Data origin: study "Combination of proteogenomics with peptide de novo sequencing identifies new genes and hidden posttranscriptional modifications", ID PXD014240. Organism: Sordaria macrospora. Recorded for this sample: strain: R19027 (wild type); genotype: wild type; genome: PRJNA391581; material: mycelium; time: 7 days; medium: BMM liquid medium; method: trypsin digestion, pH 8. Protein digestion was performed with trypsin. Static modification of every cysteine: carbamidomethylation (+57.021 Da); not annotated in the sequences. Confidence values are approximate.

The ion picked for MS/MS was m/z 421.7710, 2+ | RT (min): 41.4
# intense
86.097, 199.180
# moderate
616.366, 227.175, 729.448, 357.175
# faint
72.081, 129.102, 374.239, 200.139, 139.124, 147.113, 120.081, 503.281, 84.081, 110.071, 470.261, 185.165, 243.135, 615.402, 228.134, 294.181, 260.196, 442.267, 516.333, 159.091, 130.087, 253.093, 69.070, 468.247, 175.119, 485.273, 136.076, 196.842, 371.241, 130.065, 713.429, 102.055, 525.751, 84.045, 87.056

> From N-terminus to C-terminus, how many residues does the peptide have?
Residue count: 7.

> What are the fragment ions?
84.045 Imm-E-H2O, 84.081 Imm-K-NH3, 86.097 Imm-L/I, 87.056 Imm-N, 102.055 Imm-E, 129.102 y1-H2O, 130.087 y1-NH3, 147.113 y1, 199.180 a2, 200.139 NL-CO internal, 227.175 b2, 228.134 NL internal, 243.135 LE internal, 260.196 y2, 357.175 LEN internal, 374.239 y3, 470.261 LLEN internal, 485.273 y4-H2O, 503.281 y4, 616.366 y5, 729.448 y6

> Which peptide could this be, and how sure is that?
ILLENLK 0.99